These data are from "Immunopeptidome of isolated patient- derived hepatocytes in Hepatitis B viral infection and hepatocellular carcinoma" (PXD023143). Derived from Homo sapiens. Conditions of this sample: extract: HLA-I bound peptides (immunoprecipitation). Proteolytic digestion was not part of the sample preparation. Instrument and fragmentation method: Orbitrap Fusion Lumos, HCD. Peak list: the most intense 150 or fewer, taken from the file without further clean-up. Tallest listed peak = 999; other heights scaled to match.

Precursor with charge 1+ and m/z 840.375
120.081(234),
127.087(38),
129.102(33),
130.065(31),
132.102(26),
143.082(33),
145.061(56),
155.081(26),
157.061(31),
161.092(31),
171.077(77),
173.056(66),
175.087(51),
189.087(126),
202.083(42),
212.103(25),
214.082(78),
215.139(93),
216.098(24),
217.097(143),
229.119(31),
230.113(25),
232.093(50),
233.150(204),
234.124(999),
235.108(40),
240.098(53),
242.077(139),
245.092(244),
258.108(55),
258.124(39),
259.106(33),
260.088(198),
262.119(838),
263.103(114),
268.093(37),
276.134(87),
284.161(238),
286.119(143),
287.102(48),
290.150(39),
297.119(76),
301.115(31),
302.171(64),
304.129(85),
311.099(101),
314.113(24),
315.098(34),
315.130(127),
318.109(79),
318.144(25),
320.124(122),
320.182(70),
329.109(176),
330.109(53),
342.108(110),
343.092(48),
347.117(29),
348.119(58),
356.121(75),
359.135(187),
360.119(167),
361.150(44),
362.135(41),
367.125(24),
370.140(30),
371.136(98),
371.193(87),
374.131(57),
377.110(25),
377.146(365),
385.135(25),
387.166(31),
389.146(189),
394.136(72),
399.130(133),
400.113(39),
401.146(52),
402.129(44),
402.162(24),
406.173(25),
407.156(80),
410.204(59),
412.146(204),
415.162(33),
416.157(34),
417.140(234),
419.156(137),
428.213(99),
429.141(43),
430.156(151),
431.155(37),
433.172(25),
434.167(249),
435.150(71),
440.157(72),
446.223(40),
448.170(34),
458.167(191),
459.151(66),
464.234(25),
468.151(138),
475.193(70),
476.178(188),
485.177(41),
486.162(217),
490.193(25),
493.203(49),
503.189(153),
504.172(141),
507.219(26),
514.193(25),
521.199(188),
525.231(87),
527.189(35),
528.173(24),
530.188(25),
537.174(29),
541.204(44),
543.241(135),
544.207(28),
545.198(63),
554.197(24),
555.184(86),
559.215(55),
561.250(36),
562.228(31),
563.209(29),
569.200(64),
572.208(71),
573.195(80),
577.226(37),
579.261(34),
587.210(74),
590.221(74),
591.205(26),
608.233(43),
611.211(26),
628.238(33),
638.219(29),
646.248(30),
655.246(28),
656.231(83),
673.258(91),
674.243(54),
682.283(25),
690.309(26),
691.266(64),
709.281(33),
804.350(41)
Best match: NFDGSSTL (prob. 99%)
Mods: none
Elemental formula: C35H53N9O15
Bonds covered: 6 of 7
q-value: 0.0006
Source protein: Glutamine synthetase (GLUL, P15104)
Taxon: Homo sapiens
Precursor neutral mass: 839.368 Da
Annotated peaks: immonium F at 120.08, y1 at 132.10, internal GSS-18 at 214.08, y2-18 at 215.14, internal GSS at 232.09, y2 at 233.15, a2 at 234.12, internal DGS-18 at 242.08, internal DGS at 260.09, b2 at 262.12, y3-18 at 302.17, internal FDG at 320.12, y3 at 320.18, internal DGSS at 347.12, b3 at 377.15, a4 at 406.17, internal FDGS at 407.16, b4-18 at 416.16, b4-17 at 417.14, b4 at 434.17, y5-18 at 446.22, y5 at 464.23, a5 at 493.20, b5-18 at 503.19, b5-17 at 504.17, b5 at 521.20, y6-18 at 561.25, y6 at 579.26, b6-18 at 590.22, b6-17 at 591.21, b6 at 608.23, b7-18 at 691.27, b7 at 709.28